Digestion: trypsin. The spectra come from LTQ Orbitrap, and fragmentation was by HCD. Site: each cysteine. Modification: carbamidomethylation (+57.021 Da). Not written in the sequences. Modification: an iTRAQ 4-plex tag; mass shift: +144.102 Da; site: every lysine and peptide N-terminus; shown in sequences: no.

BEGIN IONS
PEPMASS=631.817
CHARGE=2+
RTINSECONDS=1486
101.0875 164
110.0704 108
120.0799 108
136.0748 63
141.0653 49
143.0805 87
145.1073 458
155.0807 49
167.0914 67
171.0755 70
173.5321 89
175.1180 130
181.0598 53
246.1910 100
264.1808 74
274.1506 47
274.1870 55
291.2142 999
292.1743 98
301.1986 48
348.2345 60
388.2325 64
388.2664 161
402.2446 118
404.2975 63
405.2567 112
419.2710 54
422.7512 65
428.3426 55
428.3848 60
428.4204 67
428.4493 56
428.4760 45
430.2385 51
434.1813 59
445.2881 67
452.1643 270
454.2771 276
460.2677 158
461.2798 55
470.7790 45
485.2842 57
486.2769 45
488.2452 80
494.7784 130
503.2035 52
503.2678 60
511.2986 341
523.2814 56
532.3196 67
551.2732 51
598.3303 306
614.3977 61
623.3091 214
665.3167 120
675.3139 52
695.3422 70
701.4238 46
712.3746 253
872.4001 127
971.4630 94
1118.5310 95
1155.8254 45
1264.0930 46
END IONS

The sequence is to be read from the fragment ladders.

Precursor record: m/z 631.817 | charge 2+ | neutral mass 1261.619 Da.

y series, read from the C-terminus, starting from water plus a proton (19.018):
y1 291.2142: +272.1964 = K(+144.10)
y2 454.2771: +163.0629 = Y
y3 511.2986: +57.0215 = G
y4 598.3303: +87.0317 = S
y5 712.3746: +114.0443 = N
y6 872.4001: +160.0255 = C(+57.02)
y7 971.4630: +99.0629 = V
The gap from the last y ion to the whole peptide (MH+) is 291.16, which corresponds to F with the terminal +144.10

Stepping through the b ions from the N-terminus, beginning from a proton (1.007):
b1 292.1743: +291.1670 = F with the terminal +144.10
b3 551.2732: +259.0989 = a gap that could be C(+57.02) + V, or M + Q
b4 665.3167: +114.0435 = N

FVCNSGYK, calculated mass 1261.637 Da, is the peptide that was matched.

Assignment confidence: probable, 90%
Marked peaks: 291.21 = y1 | 454.28 = y2 | 511.30 = y3 | 598.33 = y4 | 712.37 = y5 | 872.40 = y6 | 971.46 = y7 | 292.17 = b1 | 551.27 = b3 | 665.32 = b4 | 274.19 = y1-NH3 | 695.34 = y5-NH3 | 264.18 = a1 | 523.28 = a3 | 623.31 = parent-NH3(2+) | 120.08 = imm F | 136.07 = imm Y | 145.11 = tag ion